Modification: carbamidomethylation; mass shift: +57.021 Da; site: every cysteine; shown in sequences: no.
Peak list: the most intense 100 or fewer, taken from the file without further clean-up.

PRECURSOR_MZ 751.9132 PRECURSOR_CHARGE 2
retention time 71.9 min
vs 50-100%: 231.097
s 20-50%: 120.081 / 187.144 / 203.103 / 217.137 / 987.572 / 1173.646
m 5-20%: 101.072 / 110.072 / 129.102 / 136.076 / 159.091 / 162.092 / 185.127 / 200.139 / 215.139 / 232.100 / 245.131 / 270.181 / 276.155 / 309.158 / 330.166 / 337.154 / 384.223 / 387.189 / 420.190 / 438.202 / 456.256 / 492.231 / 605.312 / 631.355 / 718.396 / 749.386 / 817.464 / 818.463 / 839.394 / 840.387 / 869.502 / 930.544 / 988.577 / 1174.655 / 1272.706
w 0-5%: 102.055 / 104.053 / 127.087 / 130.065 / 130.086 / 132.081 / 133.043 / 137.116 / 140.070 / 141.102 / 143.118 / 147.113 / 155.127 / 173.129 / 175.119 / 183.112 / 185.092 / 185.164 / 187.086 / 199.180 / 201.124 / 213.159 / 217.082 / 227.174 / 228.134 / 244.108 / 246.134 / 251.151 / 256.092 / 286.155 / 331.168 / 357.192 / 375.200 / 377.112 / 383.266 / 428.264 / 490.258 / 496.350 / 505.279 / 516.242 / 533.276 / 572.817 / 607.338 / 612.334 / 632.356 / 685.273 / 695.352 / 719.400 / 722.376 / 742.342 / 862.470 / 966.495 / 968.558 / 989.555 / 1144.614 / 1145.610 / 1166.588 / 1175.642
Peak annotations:
147.113	y1
276.155	y2
492.231	y4
605.312	y5
718.396	y6
817.464	y7
930.544	y8
987.572	y9
1173.646	y10
1272.706	y11
231.097	b2
330.166	b3
516.242	b4
129.102	y1-H2O
130.086	y1-NH3
387.189	y3-H2O
203.103	a2
173.129	int. LS-CO
183.112	int. LS-H2O
185.164	int. LV-CO
199.180	int. LL-CO
201.124	int. LS
213.159	int. LV
217.082	int. SE
227.174	int. LL
244.108	int. WG
270.181	int. GLV
286.155	int. VW
357.192	int. WGL
383.266	int. GLVL
456.256	int. VWGL
102.055	imm E
159.091	imm W
232.100	b2 iso1
331.168	b3 iso1
719.400	y6 iso1
818.463	y7 iso1
988.577	y9 iso1
1174.655	y10 iso1
Proposed peptides:
  TEVWGLVLLSEEK, 90%
Modified residues: none
Elemental formula: C69H111N15O22
Precursor error: +6.0 ppm
Share of listed intensity explained: 52%
Backbone bonds with an ion: 10 of 12
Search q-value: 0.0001
From protein: WD repeat-containing protein 3 (WDR3, Q9UNX4)
Taxon: Homo sapiens
Neutral mass: 1501.812 Da

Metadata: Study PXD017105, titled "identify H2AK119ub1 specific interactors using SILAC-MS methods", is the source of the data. Organism of origin: Homo sapiens. Experimental condition: strain: HEK293T; material: nuclear extract pull-down; extract: mononucleosome pull-down, in-gel digest; bait: H2AK119ub1 mononucleosome and unmodified H2A mononucleosome mixed. Protease used: trypsin. Setup: Q Exactive, HCD.